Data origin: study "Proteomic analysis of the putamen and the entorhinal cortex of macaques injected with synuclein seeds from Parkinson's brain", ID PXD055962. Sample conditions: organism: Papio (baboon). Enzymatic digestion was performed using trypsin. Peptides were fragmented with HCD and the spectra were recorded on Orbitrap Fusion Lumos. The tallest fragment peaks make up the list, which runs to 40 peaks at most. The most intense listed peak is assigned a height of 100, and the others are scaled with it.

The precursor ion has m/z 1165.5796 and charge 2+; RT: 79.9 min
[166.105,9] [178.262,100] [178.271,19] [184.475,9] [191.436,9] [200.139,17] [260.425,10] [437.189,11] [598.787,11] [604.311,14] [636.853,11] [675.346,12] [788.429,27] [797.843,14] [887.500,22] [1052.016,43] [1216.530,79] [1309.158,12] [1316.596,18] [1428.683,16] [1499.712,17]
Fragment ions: y10 at 1216.530, y12 at 1428.683, y13 at 1499.712, y18(2+) at 1052.016, a2 at 200.139, internal-PPYFV at 604.311, internal-PPYFVA at 675.346
Candidate: NIPPYFVALVPQDEELDDQK
Reliability: about even, 60%